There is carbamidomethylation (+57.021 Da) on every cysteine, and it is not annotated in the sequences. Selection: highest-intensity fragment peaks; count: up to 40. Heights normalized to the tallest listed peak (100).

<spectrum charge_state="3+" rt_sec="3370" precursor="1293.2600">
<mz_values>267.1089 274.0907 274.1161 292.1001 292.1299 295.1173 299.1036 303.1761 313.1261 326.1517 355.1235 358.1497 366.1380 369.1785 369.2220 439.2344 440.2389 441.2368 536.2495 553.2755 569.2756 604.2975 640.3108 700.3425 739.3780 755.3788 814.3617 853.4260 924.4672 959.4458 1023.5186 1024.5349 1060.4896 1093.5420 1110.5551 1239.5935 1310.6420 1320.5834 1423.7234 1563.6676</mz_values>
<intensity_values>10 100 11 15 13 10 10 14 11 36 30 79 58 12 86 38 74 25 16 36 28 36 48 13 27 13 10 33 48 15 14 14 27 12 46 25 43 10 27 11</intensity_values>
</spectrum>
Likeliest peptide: NGWEPPMLNFMGATMEQDLYQLAESVANVAEHQR with an M+1 precursor [probable]
Mods: none
Molecular formula: C168H254N46O54S3
Monoisotopic mass: 3875.7706 Da
Intensity explained: 56%
Taxon: Homo sapiens
Precursor neutral mass: 3876.758 Da (M+1 peak)
Order not shown by the fragments: N1-W3, E4-Q21, Q33-R34
Peak labels:
303.1761: y2
440.2389: y3
569.2756: y4
640.3108: y5
739.3780: y6
853.4260: y7
924.4672: y8
1023.5186: y9
1110.5551: y10
1239.5935: y11
1310.6420: y12
1423.7234: y13
358.1497: b3
1093.5420: y10-NH3
267.1089: int(EH)
292.1299: int(YQ)
326.1517: int(PPM)
439.2344: int(PPML)
553.2755: int(PPMLN)
700.3425: int(PPMLNF)

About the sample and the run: Organism(s): Homo sapiens. Experimental condition: material: urinary exosomes. Protease for the digest: trypsin. Dissociation method: HCD.